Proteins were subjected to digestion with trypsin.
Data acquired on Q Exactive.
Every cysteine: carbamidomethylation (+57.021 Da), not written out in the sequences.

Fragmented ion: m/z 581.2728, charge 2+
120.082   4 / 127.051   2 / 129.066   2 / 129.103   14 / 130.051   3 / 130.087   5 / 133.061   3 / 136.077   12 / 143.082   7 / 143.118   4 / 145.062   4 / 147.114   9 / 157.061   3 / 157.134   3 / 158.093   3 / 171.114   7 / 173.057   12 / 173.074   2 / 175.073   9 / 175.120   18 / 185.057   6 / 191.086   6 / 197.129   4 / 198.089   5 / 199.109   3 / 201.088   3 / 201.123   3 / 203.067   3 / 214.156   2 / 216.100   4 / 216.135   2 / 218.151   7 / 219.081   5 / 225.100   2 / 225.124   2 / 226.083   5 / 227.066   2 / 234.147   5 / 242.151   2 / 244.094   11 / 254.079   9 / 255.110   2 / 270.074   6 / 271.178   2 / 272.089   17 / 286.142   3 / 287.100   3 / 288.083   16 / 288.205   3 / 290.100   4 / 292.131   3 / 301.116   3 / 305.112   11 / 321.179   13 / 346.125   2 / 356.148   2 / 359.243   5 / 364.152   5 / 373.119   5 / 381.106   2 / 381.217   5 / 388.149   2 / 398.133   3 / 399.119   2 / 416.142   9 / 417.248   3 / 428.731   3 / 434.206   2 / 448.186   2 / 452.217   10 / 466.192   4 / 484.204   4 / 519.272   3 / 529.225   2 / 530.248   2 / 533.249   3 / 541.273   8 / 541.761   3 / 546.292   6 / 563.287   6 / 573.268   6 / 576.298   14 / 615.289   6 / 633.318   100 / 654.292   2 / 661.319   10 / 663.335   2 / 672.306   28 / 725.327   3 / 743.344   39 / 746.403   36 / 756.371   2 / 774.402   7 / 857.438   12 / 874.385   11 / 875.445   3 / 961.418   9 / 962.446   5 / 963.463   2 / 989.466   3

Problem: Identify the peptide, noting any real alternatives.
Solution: DGDQLGGCAIR
Assignment confidence: 0.99
Other contenders: none in contention

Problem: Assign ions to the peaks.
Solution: 633.318 is y6, 746.403 is y7, 175.120 is y1, 288.083 is b3, 576.298 is y5, 173.057 is b2, 857.438 is y8-NH3, 416.142 is b4, 270.074 is b3-H2O, 359.243 is y3, 145.062 is a2, 519.272 is y4, 398.133 is b4-H2O, 301.116 is int(GDQ), 288.205 is y2, 158.093 is y1-NH3, 399.119 is b4-NH3, 271.178 is y2-NH3, 529.225 is b5, 388.149 is a4

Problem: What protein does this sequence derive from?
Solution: N-acyl-aliphatic-L-amino acid amidohydrolase (F20D10.340, Q9SZM2), residues 619 to 629 (other genes whose proteins hold it: 3).